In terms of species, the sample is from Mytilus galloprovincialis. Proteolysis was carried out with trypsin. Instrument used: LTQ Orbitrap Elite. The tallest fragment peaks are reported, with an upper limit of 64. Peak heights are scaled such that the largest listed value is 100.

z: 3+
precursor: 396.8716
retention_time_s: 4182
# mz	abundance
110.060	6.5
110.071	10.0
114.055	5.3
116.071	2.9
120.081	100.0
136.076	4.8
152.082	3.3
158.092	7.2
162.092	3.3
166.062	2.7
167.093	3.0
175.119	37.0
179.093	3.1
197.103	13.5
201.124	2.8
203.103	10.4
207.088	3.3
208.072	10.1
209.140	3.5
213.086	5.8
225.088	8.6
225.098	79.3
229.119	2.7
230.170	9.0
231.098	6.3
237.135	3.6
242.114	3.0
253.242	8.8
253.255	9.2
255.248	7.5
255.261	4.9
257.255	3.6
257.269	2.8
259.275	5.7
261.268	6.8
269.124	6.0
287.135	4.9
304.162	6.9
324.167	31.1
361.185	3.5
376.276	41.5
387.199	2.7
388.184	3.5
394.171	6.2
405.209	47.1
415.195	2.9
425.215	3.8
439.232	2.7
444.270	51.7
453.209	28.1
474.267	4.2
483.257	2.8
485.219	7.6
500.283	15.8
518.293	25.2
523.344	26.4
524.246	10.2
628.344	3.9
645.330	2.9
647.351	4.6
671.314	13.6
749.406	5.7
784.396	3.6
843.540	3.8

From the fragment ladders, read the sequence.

The 3+ precursor ion, m/z 396.8716, has neutral mass 1187.593 Da.

y ladder, read from the C-terminal end, beginning with water plus a proton (19.018):
y1 175.119: +156.101 = R
y2 304.162: +129.043 = E
y3 405.209: +101.047 = T
y4 518.293: +113.084 = L/I
Whole peptide (MH+) minus the last y ion: 670.31 = an open gap

b series, N-terminal residue first, counted from a proton (1.007):
b2 225.098: +224.091 = maybe H + S; order not shown
b3 324.167: +99.069 = V
b4 453.209: +129.042 = E
b5 524.246: +71.037 = A
b6 671.314: +147.068 = F
b7 784.396: +113.082 = L/I
Taking water and the last b ion from MH+ leaves 386.19 = an open gap

That gives [224.091]VEAFLTER; these steps do not settle the rest. L is written for L/I.

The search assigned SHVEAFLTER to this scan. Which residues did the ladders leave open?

224.091: SH, 224.091 by calculation
Whole peptide: calculated 1187.593 Da, measured 1187.593.

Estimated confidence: 99%
Marked peaks:
110.07 → immonium H
120.08 → immonium F
158.09 → y1-NH3
175.12 → y1
197.10 → a2
201.12 → internal VE-CO
203.10 → internal TE-CO
207.09 → b2-H2O
209.14 → internal HV-CO
213.09 → internal TE-H2O
225.10 → b2
229.12 → internal VE
231.10 → internal TE
237.14 → internal HV
287.14 → y2-NH3
304.16 → y2
324.17 → b3
387.20 → y3-H2O
388.18 → y3-NH3
405.21 → y3
425.22 → a4
453.21 → b4
500.28 → y4-H2O
518.29 → y4
524.25 → b5
647.35 → y5-H2O
671.31 → b6
784.40 → b7